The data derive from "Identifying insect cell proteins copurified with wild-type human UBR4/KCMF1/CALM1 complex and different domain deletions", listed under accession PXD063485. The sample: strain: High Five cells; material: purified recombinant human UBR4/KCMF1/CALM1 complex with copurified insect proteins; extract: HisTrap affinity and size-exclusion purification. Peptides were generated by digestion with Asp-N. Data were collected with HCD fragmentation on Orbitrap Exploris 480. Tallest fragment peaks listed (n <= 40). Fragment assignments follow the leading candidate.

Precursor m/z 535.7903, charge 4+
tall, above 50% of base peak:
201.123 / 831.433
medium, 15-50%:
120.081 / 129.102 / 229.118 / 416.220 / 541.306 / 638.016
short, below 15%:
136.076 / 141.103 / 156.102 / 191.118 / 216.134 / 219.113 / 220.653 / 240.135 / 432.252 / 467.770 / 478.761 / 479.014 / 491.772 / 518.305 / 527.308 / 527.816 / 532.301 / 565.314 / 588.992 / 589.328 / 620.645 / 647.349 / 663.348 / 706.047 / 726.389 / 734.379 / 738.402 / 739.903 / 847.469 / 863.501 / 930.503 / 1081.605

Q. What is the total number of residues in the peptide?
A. 18 residues long.

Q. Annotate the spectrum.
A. 120.081 = Imm-F; 136.076 = Imm-Y; 191.118 = int(FA-28); 201.123 = a_2; 216.134 = y_2-18; 219.113 = int(FA); 229.118 = b_2; 416.220 = y_7^2; 478.761 = y_16^4; 479.014 = y_16^4 M+1; 518.305 = y_4; 565.314 = y_14^3; 588.992 = y_15^3; 589.328 = y_15^3 M+1; 638.016 = y_16^3; 647.349 = y_5; 726.389 = int(PSEQRK); 734.379 = y_6; 738.402 = b_13-18^2; 739.903 = y_12^2; 831.433 = y_7; 847.469 = y_14^2; 930.503 = y_8

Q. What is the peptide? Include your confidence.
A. DIFASKKEKYVPSEQRKS (prob. 99%)